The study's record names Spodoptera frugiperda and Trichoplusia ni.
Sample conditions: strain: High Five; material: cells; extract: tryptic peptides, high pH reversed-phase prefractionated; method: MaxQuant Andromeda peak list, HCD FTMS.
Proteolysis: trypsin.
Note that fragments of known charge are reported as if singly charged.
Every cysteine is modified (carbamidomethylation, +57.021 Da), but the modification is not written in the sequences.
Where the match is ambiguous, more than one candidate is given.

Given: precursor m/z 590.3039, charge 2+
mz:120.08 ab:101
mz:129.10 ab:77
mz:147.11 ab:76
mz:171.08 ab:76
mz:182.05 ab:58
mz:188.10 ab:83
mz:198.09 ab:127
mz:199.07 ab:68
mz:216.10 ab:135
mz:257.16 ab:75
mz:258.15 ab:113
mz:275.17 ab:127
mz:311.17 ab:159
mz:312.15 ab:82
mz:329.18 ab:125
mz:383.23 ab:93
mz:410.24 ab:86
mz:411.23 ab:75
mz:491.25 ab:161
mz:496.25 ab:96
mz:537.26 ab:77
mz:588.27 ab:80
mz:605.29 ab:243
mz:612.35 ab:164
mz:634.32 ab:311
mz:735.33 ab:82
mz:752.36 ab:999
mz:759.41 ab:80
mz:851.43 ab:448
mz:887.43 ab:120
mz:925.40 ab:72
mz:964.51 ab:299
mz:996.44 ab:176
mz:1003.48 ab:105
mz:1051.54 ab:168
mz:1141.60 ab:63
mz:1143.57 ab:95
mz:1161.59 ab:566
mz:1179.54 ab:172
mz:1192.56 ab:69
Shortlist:
1. QSLVFNSEQK | very strong
Precursor mass error: +0.1 ppm
Protein match: Elongator complex protein 1 (LOC113503364, A0A7E5WLQ1)
Position in protein: 327-336
Taxon: Trichoplusia ni
Stretches of unproven order: S7-E8
Fragment matches: Imm-F at 120.08, y1-18 at 129.10, y1 at 147.11, a2 at 188.10, b2-18 at 198.09, b2-17 at 199.07, b2 at 216.10, y2-18 at 257.16, y2-17 at 258.15, y2 at 275.17, b3-18 at 311.17, b3-17 at 312.15, b3 at 329.18, b4-18 at 410.24, b4-17 at 411.23, y4 at 491.25, y5-17 at 588.27, y5 at 605.29, y6-17 at 735.33, y6 at 752.36, y7 at 851.43, b8-18 at 887.43, y8 at 964.51, y9 at 1051.54